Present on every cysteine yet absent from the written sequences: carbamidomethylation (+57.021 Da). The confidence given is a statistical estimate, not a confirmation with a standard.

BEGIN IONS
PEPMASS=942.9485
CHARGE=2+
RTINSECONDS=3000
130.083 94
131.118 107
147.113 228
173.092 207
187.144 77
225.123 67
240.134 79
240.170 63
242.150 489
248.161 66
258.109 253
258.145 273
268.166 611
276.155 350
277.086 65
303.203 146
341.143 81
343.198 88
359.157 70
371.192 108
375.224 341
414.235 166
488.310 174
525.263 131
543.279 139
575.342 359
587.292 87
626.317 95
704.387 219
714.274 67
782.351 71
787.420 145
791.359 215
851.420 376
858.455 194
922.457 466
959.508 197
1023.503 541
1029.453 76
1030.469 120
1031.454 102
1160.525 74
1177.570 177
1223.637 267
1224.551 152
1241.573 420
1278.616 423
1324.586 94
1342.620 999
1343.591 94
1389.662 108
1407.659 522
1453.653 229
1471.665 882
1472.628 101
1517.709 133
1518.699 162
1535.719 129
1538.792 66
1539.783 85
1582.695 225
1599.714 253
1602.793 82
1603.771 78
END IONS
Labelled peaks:
* 147.113 = y1
* 173.092 = b2
* 242.150 = internal-IQ
* 258.109 = internal-QE
* 258.145 = y2-H2O
* 268.166 = b3-H2O
* 276.155 = y2
* 277.086 = internal-M[Oxidation]E
* 343.198 = internal-TIQ
* 359.157 = internal-QET
* 371.192 = internal-IQE
* 375.224 = y3
* 414.235 = b4
* 488.310 = y4
* 525.263 = b5-H2O
* 543.279 = b5
* 575.342 = y5
* 626.317 = b6-H2O
* 704.387 = y6
* 787.420 = y7-CH4SO
* 791.359 = y13-H2O++
* 851.420 = y7
* 858.455 = y8-CH4SO
* 922.457 = y8
* 959.508 = y9-CH4SO
* 1023.503 = y9
* 1177.570 = y10-CH4SO
* 1224.551 = y10-NH3
* 1241.573 = y10
* 1278.616 = y11-CH4SO
* 1342.620 = y11
* 1407.659 = y12-CH4SO
* 1453.653 = y12-H2O
* 1471.665 = y12
* 1535.719 = y13-CH4SO
* 1582.695 = y13-NH3
* 1599.714 = y13
Best candidate: ATIQETW[Dioxidation]TAM[Oxidation]ESLVEK (fairly high, 90%)
Chemical formula: C80H129N19O31S | Theoretical neutral mass: 1883.8823 Da | Error: +0.1 ppm | Cleavages seen: 14 of 15 | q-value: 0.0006 | Taxon: Sordaria macrospora | Precursor neutral mass: 1883.882 Da

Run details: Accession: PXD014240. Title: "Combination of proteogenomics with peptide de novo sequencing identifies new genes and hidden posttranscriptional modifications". Sample: Sordaria macrospora. Experimental condition: strain: R19027 (wild type); genotype: wild type; genome: PRJNA391581; material: mycelium; time: 7 days; medium: BMM liquid medium; method: trypsin digestion, pH 8. Digestion enzyme: trypsin.